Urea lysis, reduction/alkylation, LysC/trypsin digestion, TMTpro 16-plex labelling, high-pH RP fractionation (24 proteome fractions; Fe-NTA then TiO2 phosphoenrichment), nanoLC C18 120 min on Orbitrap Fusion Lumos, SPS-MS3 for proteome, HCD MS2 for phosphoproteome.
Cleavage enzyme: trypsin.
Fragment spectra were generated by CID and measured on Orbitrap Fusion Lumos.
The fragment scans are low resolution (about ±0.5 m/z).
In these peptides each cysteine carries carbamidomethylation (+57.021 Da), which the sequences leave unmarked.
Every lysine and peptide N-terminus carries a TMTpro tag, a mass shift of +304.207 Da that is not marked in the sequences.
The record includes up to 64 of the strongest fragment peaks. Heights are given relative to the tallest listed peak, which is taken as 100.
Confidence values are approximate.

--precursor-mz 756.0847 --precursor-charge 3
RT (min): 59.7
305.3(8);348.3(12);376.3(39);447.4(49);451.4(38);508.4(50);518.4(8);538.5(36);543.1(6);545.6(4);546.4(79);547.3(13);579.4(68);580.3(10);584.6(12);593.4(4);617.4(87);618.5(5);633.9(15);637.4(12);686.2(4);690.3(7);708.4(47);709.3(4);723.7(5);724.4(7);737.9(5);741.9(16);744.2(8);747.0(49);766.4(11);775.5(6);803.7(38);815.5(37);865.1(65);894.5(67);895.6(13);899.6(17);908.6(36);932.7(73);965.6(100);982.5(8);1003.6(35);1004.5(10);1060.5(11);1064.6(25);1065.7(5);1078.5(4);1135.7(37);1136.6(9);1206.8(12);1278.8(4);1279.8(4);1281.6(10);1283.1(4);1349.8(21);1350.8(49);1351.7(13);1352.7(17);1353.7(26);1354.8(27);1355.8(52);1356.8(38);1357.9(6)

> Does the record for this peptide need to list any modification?
No, none to report.

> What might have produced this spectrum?
LEHETAVTVSEEVSK, almost certain, 99%

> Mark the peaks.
[(451.4, "y1"), (538.5, "y2"), (543.1, "b7 2+"), (584.6, "b8-H2O 2+"), (593.4, "b8 2+"), (617.4, "y14 3+"), (633.9, "b9-H2O 2+"), (637.4, "y3"), (686.2, "b10 2+"), (741.9, "b11-H2O 2+"), (766.4, "y4"), (815.5, "b12 2+"), (865.1, "b13 2+"), (899.6, "b14-H2O 2+"), (908.6, "b14 2+"), (982.5, "y6"), (1064.6, "y7-NH3"), (1065.7, "y7-NH3 13C"), (1281.6, "y9"), (1352.7, "y10"), (1353.7, "b10-H2O"), (1354.8, "b10-H2O 13C")]